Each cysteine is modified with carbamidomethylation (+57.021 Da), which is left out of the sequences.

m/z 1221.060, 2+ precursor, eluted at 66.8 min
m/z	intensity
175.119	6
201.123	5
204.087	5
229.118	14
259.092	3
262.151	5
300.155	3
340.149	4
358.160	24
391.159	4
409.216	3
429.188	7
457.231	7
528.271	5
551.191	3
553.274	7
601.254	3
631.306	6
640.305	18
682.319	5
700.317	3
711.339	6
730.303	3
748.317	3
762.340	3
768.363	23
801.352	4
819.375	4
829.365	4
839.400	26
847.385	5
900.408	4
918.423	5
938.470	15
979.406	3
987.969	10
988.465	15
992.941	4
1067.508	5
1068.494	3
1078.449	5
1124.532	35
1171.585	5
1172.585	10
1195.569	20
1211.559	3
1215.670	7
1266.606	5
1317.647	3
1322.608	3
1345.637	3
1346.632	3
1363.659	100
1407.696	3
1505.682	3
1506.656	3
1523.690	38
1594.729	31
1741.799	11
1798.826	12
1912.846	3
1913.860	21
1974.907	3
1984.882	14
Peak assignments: 175.119 [y1 +R]; 262.151 [y2 +S]; 409.216 [y3 +F]; 553.274 [y5 +GS]; 640.305 [y6 +S]; 711.339 [y7 +A]; 768.363 [y8 +G]; 839.400 [y9 +A]; 938.470 [y10 +V]; 1067.508 [y11 +E]; 1124.532 [y12 +G]; 1195.569 [y13 +A]; 1266.606 [y14 +A]; 1363.659 [y15 +P]; 1523.690 [y16 +C]; 762.340 [y16^2]; 1594.729 [y17 +A]; 1741.799 [y18 +F]; 1798.826 [y19 +G]; 1913.860 [y20 +N[+0.9840]]; 1984.882 [y21 +A]; 992.941 [y21^2]; 229.118 [b2 +VE]; 358.160 [b3 +E]; 457.231 [b4 +V]; 528.271 [b5 +A]; 700.317 [b7 +N[+0.9840]G]; 847.385 [b8 +F]; 918.423 [b9 +A]; 1078.449 [b10 +C]; 1345.637 [y15-H2O]; 1346.632 [y15-NH3]; 1505.682 [y16-H2O]; 1506.656 [y16-NH3]; 340.149 [b3-H2O]; 829.365 [b8-H2O]; 900.408 [b9-H2O]; 201.123 [a2]; 259.092 [internal-EE]; 300.155 [internal-EVA]; 391.159 [internal-AN[+0.9840]GF]
Putative IDs: {"VEEVAN[+0.9840]GFACPAAGEVAGASGSFSR": "99%"}
Calculated monoisotopic mass: 2440.0965 Da | Backbone bonds with an ion: 22 of 24 | Neutral mass: 2440.105 Da

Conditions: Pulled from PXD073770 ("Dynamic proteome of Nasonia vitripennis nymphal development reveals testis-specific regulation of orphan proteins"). Species sampled: Nasonia vitripennis. The peptides come from proteins digested with trypsin. The instrument in this experiment was Q Exactive HF.